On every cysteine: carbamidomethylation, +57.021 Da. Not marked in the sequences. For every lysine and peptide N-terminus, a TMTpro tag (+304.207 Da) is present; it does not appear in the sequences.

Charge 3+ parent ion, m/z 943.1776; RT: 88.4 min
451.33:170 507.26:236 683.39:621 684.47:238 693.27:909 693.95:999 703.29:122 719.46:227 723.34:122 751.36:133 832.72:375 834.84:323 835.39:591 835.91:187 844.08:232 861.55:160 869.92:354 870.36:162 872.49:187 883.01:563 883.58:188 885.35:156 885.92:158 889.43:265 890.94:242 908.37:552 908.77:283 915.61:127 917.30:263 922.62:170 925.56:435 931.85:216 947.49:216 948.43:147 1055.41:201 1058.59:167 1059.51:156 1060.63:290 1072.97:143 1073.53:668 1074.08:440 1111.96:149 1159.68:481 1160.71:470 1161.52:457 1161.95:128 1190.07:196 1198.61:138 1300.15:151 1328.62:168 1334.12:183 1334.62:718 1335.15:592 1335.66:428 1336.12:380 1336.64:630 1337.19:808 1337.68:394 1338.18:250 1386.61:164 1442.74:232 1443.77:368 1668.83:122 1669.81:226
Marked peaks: y1 +K at 451.33 | y3 +MT at 683.39 | y6 +PYD at 1058.59 | y8 +NR at 1328.62 | y9^2 +G at 693.27 | y10^2 +D at 751.36 | y12 +PA at 1668.83 | y12^2 at 835.39 | y16^2 at 1055.41 | y17^2 +L at 1111.96 | b2 +SD at 507.26 | b4 +VL at 719.46 | b5 +L at 832.72 | b6 +D at 947.49 | b7 +L at 1060.63 | b8 +V at 1159.68 | b11 +PAD at 1442.74 | b14^2 +GNR at 885.92 | b17^2 +PYD at 1073.53 | y3 iso1 at 684.47 | b6 iso1 at 948.43
Leading candidate: SDVLLDLVPADGNRPYDMTK (prob. 0.99)
Chemical formula: C112[13C]14H205N27[15N]4O39S | Precursor mass error: +1.0 ppm | Matched intensity: 32% | Cleavages seen: 13 of 19 | Protein match: Acetyl-coenzyme A carboxyl transferase alpha chain (KY5_5712, A0A291QG11) | Residues: 285-304 | Species: Streptomyces formicae | Order taken from the database: S1-D2, P9-A10, N13-R14, P15-D17, M18-T19

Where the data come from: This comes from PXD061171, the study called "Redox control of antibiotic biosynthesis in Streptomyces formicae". The sample was prepared from Streptomyces formicae. Conditions of this sample: material: whole-cell biomass; medium: SFM agar; time: 5 days growth. Proteins were digested with trypsin. Acquisition: CID on Orbitrap Eclipse. Fragment tolerance: 0.5 m/z.